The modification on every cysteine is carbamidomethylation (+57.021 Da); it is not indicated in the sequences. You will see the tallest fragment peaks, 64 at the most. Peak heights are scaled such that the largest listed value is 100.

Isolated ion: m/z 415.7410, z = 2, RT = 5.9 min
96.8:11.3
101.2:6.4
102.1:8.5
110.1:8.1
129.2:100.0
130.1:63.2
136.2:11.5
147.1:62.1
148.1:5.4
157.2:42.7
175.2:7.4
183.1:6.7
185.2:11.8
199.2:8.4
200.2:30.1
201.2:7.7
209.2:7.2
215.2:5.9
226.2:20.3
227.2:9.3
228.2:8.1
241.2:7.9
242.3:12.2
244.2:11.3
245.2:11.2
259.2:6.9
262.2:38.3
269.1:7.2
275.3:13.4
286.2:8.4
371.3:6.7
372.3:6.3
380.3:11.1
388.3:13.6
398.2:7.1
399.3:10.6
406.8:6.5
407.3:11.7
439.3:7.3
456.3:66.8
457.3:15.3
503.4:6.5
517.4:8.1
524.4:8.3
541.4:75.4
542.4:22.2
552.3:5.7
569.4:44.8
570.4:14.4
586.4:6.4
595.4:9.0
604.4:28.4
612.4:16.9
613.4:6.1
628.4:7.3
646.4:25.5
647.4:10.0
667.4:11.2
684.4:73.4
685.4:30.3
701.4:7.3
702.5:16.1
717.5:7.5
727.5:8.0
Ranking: {"RELGIDK": "very strong"}
PTMs: none | Calculated monoisotopic mass: 829.4658 Da | Matched intensity: 44% | Bonds covered: 5 of 6 | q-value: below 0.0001 | Protein: Small ribosomal subunit protein uS12 (rps12, A9A466) | Position in protein: 31-37 | Species: Nitrosopumilus maritimus | Measured neutral mass: 829.467 Da
Peak annotations: 147.1 is y1, 262.2 is y2, 286.2 is b2, 399.3 is b3, 456.3 is b4, 569.4 is b5, 684.4 is b6, 244.2 is y2-H2O, 269.1 is b2-NH3, 439.3 is b4-NH3, 552.3 is b5-NH3, 667.4 is b6-NH3, 129.2 is a1, 371.3 is a3, 406.8 is parent-H2O 2+, 457.3 is b4 13C, 570.4 is b5 13C, 685.4 is b6 13C

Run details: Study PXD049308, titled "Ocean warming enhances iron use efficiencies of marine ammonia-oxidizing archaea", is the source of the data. Organism of origin: Nitrosopumilus maritimus SCM1. Recorded for this sample: strain: SCM1; material: whole cells; medium: trace metal clean medium with 1 mM ammonia. Digested with trypsin. Data acquired on Orbitrap Fusion. Expect fragment mass errors of up to 0.5 m/z.